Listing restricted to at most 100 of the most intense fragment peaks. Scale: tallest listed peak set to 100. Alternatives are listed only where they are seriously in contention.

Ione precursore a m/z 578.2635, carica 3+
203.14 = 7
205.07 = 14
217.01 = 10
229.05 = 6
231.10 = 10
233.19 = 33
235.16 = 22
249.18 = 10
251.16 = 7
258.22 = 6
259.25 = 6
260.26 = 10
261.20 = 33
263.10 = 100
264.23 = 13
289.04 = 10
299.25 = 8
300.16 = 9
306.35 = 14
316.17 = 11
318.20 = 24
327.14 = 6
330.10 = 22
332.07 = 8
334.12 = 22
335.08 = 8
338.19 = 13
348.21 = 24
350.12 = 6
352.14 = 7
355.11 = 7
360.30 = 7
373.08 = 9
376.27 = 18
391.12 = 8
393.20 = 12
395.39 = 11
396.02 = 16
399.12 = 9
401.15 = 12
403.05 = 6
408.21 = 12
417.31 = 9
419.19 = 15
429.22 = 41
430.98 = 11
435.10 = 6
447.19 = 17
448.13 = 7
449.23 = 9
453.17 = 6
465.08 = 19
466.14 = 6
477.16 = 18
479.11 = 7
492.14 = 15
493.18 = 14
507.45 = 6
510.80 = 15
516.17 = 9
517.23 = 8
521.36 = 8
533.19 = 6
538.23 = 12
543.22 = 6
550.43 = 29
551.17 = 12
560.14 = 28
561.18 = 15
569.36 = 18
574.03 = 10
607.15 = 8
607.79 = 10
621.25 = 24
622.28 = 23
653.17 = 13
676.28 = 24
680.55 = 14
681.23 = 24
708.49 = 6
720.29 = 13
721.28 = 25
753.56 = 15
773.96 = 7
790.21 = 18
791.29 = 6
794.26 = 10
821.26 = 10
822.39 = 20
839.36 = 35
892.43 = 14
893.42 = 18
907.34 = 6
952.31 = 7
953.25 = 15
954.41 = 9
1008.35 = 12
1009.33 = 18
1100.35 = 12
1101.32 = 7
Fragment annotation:
  338.19 y2
  538.23 y4
  653.17 y5
  327.14 y5(2+)
  790.21 y6
  396.02 y6(2+)
  477.16 y7(2+)
  1100.35 y8
  607.15 y9(2+)
  773.96 y11(2+)
  373.08 b3
  449.23 y3-H2O
  355.11 b3-H2O
  791.29 y6 iso1
  1101.32 y8 iso1
Plausible peptides:
  DAWFIFYHDAEYR: fairly high, 90%
Elemental formula: C84H105N19O22; Monoisotopic mass: 1731.7682 Da; Explained intensity: 11%; Backbone bonds with an ion: 9 of 12; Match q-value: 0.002; Protein match: Probable quorum-quenching lactonase YtnP (ytnP, O34760); Organism: Bacillus subtilis; Observed mass: 1731.769 Da; Residues the ladder does not order: D1-A2, A10-E11, Y12-R13

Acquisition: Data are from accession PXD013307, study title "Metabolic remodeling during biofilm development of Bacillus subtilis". The sample derives from Bacillus subtilis subsp. subtilis NCIB 3610 = ATCC 6051 = DSM 10. Conditions of this sample: strain: NCIB 3610; material: pellicle biofilm cells; time: 28 h. Enzymatic digestion was performed using trypsin. Which fragmentation method? HCD. MS2 resolution: low (0.5 m/z tolerance).